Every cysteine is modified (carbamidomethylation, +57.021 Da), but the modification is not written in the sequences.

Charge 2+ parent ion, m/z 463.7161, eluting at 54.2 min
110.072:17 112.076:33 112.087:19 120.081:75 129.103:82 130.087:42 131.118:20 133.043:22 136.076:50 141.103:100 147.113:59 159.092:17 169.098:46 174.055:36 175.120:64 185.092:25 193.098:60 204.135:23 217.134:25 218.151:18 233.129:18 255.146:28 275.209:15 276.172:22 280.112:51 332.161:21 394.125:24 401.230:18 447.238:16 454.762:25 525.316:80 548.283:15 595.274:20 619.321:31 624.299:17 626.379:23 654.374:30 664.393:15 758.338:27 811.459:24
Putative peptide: CFATGWGK (very strong, 99%)
Elemental formula: C42H59N11O11S | Mass error: +6.5 ppm | Intensity explained: 32% | Cleavages seen: 5 of 7 | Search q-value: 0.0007 | From protein: Phenoloxidase-activating factor 2 (SPH1, Q8I9N4) | Residues: 290-297 | Species: Bombyx mori | Residues the ladder does not order: C1-F2, G5-W6
Ions assigned:
* 147.11 = y1+ +K
* 204.14 = y2+ +G
* 447.24 = y4+ +GW
* 548.28 = y5+ +T
* 619.32 = y6+ +A
* 129.10 = y1-H2O+
* 130.09 = y1-NH3+
* 133.04 = a1+
* 280.11 = a2+
* 120.08 = immonium F
* 159.09 = immonium W

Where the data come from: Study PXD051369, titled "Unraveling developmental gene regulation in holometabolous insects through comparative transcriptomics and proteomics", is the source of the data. Sample species: Bombyx mori. Sample details: material: whole animal; time: pupa, day 3 post-pupation; stage: pupa. Proteolysis: trypsin. MS instrument: Orbitrap Exploris 480 | fragmentation: HCD.